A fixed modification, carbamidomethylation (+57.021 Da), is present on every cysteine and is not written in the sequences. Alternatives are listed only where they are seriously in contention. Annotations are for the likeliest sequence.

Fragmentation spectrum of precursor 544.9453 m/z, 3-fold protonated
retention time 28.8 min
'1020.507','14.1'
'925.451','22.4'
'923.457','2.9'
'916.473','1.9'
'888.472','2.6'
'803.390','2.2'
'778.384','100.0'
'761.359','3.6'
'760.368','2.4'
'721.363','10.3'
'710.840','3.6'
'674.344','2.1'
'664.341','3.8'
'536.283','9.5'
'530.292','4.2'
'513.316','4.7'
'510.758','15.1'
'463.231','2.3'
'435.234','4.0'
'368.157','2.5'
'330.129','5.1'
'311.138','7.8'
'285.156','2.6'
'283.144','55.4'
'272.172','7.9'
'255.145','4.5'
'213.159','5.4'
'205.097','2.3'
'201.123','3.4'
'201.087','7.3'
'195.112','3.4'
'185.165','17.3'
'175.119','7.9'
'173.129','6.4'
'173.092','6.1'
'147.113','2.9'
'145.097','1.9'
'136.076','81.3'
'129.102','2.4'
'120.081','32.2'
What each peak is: 175.119 y(1) +R; 195.112 y(3)++ +VD; 923.457 y(8); 1020.507 y(9) +P; 510.758 y(9)++; 710.840 y(13)++; 213.159 b(2) +VI; 185.165 a(2); 173.092 int. AE-CO; 201.087 int. AE; 330.129 int. AEE; 136.076 imm. Y
Best match: VIAEEAPGAYKDVDR
Probability: 90%
Modifications: none
Chemical formula: C71H113N19O25
Mass error: -0.9 ppm
Matched intensity: 35%
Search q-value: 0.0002
Probable co-eluting peptide: YFGGQTYPR, 2+, precursor 544.76. Ions: 272.172 y(2); 311.138 b(2); 435.234 y(3); 536.283 y(4); 664.341 y(5); 721.363 y(6); 778.384 y(7); 925.451 y(8)

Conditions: Conditions of this sample: organism: Metallosphaera javensis and Candidatus Micrarchaeota ARM-1; material: whole cells; treatment: co-culture with symbiont ARM-1. Cleavage enzyme: trypsin. Mass spectrometer: Orbitrap Exploris 480. Fragmentation method: HCD.